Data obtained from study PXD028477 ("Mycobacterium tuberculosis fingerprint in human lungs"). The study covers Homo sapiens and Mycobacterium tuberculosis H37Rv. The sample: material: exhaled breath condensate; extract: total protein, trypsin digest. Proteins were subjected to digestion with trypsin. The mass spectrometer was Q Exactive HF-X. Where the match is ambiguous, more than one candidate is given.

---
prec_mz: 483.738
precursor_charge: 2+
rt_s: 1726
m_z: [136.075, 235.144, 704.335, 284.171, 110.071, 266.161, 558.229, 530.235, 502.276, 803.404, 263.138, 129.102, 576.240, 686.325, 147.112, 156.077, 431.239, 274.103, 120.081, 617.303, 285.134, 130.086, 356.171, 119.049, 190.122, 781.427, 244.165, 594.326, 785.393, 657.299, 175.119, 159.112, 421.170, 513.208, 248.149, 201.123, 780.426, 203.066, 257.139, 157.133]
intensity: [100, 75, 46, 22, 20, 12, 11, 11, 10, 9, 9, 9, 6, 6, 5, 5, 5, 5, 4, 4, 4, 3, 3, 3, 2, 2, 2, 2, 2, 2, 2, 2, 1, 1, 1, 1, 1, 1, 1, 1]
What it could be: {"YVSDAFHK": "near certain, 99%"}
Modifications: none
Formula: C45H63N11O13
Cleavage: one end was not made by the enzyme
Stretches of unproven order: none
Assigned peaks: 136.075 -> immonium Y; 235.144 -> a2; 704.335 -> y6; 284.171 -> y2; 110.071 -> immonium H; 266.161 -> y2-18; 502.276 -> y4; 803.404 -> y7; 263.138 -> b2; 129.102 -> y1-18; 686.325 -> y6-18; 147.112 -> y1; 431.239 -> y3; 274.103 -> internal SDA; 120.081 -> immonium F; 617.303 -> y5; 285.134 -> internal FH; 130.086 -> y1-17; 356.171 -> internal AFH; 785.393 -> y7-18; 421.170 -> internal SDAF; 203.066 -> internal SD; 257.139 -> internal FH-28